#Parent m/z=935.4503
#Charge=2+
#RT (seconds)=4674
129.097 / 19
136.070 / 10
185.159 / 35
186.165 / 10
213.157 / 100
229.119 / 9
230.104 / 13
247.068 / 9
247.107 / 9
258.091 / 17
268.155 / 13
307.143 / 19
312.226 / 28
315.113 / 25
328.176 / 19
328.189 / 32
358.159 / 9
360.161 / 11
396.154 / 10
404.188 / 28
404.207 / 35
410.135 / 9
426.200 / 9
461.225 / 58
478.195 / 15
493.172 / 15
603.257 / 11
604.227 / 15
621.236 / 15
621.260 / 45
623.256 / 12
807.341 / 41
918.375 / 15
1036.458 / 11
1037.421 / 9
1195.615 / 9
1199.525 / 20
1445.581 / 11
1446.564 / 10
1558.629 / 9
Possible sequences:
1. LVVLDMYTQWC[+57.0215]GPC[+57.0215]K, low, 50%
2. IVVLDMYTQWC[+57.0215]GPC[+57.0215]K, low, 50%
Labelled peaks, assuming the first:
213.157	b2
461.225	y4
621.260	y5
807.341	y6
328.189	internal VLD
312.226	b3
315.113	internal C[+57.0215]GP
307.143	y2
258.091	internal PC[+57.0215]
604.227	y5-NH3
918.375	y7-NH3
360.161	internal LDM
1445.581	y11
1558.629	y12
229.119	internal LD

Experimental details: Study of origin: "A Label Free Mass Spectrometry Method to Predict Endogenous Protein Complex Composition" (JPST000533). Derived from Arabidopsis thaliana. Proteolysis: trypsin.